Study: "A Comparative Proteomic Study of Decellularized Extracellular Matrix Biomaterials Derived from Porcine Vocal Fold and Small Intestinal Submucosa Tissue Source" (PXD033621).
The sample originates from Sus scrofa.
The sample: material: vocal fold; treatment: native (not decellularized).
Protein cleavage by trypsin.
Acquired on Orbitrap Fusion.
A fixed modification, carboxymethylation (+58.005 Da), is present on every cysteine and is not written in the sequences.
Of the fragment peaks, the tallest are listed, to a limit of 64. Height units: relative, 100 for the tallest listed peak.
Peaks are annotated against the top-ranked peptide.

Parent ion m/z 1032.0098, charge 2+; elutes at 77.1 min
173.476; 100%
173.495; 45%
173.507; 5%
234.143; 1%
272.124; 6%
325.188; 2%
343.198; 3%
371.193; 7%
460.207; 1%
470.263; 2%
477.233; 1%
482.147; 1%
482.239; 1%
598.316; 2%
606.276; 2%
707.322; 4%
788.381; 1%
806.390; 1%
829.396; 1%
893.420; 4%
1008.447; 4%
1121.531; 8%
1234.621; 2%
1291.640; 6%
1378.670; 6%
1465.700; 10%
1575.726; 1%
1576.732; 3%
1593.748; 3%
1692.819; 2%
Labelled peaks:
| m/z | ion |
|---|---|
| 234.143 | y2 |
| 272.124 | b3 |
| 343.198 | a4 |
| 371.193 | b4 |
| 460.207 | y4-NH3 |
| 470.263 | b5 |
| 477.233 | y4 |
| 598.316 | b6 |
| 606.276 | y5 |
| 707.322 | y6 |
| 788.381 | y7-H2O |
| 806.390 | y7 |
| 829.396 | b9 |
| 893.420 | y8 |
| 1008.447 | y9 |
| 1121.531 | y10 |
| 1234.621 | y11 |
| 1291.640 | y12 |
| 1378.670 | y13 |
| 1465.700 | y14 |
| 1575.726 | y15-H2O |
| 1576.732 | y15-NH3 |
| 1593.748 | y15 |
| 1692.819 | y16 |
Best match: VDGVVQSSGILDSVTEQDSK (99%)
Modified residues: none | Calculated mass: 2062.0066 Da | Share of listed intensity explained: 35% | Bond coverage: 15 of 19 | Precursor neutral mass: 2062.005 Da | Order not fixed by the main ion series: V1-G3, Q17-D18, S19-K20